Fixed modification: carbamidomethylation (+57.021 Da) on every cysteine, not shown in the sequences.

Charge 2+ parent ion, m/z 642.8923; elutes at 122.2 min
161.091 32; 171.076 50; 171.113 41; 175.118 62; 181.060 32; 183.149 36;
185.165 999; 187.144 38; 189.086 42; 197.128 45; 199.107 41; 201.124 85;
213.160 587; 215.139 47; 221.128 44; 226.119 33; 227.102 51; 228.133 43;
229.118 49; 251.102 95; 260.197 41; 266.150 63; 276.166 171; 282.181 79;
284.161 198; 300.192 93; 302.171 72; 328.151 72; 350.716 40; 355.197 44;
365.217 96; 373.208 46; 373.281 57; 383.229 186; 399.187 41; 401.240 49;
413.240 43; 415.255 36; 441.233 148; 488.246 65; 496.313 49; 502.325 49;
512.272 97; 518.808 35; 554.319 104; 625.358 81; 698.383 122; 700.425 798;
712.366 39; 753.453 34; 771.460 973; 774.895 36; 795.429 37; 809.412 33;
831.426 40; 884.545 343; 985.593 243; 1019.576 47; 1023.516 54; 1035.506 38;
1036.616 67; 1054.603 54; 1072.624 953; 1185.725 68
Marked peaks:
ion	m/z
y2	260.197
y3	373.281
y4	502.325
y6	700.425
y6++	350.716
y7	771.460
y8	884.545
y9	985.593
y10	1072.624
b2	213.160
b3	300.192
b4	401.240
y7-H2O	753.453
b3-H2O	282.181
b4-H2O	383.229
b5-H2O	496.313
a2	185.165
internal ST-CO	161.091
internal ST-H2O	171.076
internal PT-CO	171.113
internal TI-CO	187.144
internal ST	189.086
internal TI-H2O	197.128
internal PT	199.107
internal LS	201.124
internal TI	215.139
internal LST-H2O	284.161
internal LST	302.171
internal PTE	328.151
internal STIA	373.208
internal APTE	399.187
internal LSTI	415.255
internal PTEL	441.233
internal PTELL	554.319
Rank 1: VLSTIAPTELLK (near certain, 99%)
PTMs: none
Formula: C59H105N13O18
Intensity explained: 79%
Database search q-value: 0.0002
Species: Aquifex aeolicus
Cleavage: one end was not made by the enzyme
Residues the ladder does not order: V1-L2, P7-T8, L11-K12

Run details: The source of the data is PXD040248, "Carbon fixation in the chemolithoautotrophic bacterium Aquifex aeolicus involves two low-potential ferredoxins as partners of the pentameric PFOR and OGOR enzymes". Organism(s): Aquifex aeolicus. The proteins underwent trypsin digestion. These are HCD spectra acquired on Q Exactive.